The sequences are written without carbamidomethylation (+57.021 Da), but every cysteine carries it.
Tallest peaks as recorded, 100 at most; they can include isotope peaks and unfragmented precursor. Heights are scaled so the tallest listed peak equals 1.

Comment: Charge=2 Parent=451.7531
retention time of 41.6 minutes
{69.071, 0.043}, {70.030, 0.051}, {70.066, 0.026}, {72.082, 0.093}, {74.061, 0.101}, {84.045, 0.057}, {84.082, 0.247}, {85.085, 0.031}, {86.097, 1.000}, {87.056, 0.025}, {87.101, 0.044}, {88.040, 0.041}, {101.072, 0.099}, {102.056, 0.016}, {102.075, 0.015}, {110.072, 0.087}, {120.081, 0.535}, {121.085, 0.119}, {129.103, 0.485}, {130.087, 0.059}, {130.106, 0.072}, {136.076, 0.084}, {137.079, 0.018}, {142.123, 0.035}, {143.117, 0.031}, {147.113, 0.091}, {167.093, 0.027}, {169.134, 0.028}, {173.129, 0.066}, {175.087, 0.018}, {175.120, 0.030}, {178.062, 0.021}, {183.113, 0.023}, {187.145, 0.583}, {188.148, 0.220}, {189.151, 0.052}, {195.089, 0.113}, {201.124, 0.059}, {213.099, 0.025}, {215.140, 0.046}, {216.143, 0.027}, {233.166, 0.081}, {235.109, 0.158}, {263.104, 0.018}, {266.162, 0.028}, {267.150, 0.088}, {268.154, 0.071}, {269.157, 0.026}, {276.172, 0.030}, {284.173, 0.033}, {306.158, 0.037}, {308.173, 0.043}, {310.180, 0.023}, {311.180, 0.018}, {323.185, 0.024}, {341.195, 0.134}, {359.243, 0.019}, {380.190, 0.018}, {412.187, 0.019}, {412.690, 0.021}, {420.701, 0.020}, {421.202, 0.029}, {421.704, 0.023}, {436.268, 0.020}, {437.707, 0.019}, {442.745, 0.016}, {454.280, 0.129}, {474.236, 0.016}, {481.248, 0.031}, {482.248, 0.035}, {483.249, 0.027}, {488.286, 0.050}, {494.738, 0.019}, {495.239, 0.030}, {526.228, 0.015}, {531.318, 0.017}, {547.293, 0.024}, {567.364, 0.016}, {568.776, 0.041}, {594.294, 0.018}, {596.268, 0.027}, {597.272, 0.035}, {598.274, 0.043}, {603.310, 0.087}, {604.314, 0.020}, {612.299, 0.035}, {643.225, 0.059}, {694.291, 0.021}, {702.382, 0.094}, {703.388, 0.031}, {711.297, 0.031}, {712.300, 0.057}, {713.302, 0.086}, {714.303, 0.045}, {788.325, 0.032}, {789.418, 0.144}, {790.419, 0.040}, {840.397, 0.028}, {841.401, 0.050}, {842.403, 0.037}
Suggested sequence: ISVDEALR
Probability correct: 99%
PTMs: none
Explained intensity: 26%
Bonds covered: 6 of 7
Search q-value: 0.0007
Organism: Homo sapiens
Observed mass: 901.492 Da
Order not fixed by the main ion series: A6-L7
Assigned peaks: 86.097 immonium L/I; 789.418 y7; 702.382 y6; 72.082 immonium V; 603.310 y5; 173.129 a2; 201.124 b2; 84.045 immonium E-H2O; 488.286 y4; 87.101 immonium L/I isotope; 88.040 immonium D; 790.419 y7 isotope; 703.388 y6 isotope; 175.120 y1; 183.113 b2-H2O; 604.314 y5 isotope; 359.243 y3; 102.056 immonium E; 442.745 precursor-H2O++

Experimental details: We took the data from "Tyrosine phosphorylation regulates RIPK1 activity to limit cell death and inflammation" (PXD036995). The sample derives from Homo sapiens. Proteolytic enzyme: trypsin. Instrument and fragmentation method: Orbitrap Fusion, HCD.